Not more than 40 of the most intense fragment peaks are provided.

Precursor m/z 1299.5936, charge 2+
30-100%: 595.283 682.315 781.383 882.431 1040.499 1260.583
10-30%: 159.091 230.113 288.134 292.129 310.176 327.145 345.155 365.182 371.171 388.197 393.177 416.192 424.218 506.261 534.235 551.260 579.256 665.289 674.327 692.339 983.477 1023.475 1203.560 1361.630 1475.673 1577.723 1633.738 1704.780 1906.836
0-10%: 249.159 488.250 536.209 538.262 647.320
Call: WTGAYLSDAGTNTGYGTTVSGNNYK
How sure: confident, 99%
Other candidates: none
Formula: C113H164N30O41
Calculated monoisotopic mass: 2597.1670 Da
Mass error: +2.2 ppm
Bonds covered: 20 of 24
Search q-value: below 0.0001
Taxon: Flavobacterium johnsoniae
Stretches of unproven order: W1-T2, S7-D8, G10-T11, Y24-K25
Ion assignments: 159.091 (immonium W), 230.113 (internal-TGA), 288.134 (b2), 292.129 (internal-GAY), 310.176 (y2), 327.145 (b3-H2O), 345.155 (b3), 388.197 (a4), 393.177 (internal-TGAY), 416.192 (b4), 424.218 (y3), 538.262 (y4), 551.260 (a5), 579.256 (b5), 595.283 (y5), 665.289 (y6-NH3), 674.327 (b6-H2O), 682.315 (y6), 692.339 (b6), 781.383 (y7), 882.431 (y8), 983.477 (y9), 1023.475 (y10-NH3), 1040.499 (y10), 1203.560 (y11), 1260.583 (y12), 1361.630 (y13), 1475.673 (y14), 1633.738 (y16), 1704.780 (y17), 1906.836 (y19)

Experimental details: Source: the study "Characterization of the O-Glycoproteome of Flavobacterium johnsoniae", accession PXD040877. Source species: Flavobacterium johnsoniae UW101. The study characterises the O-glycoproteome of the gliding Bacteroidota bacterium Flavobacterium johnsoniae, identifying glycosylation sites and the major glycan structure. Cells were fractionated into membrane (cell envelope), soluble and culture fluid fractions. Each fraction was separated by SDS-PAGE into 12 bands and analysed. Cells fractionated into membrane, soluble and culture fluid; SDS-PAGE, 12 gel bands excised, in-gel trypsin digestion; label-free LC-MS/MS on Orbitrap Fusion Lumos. Sample conditions: strain: UW101; extract: SDS-PAGE gel bands, trypsin digest. Peptides were produced with trypsin as the protease. Acquired on Orbitrap Fusion Lumos.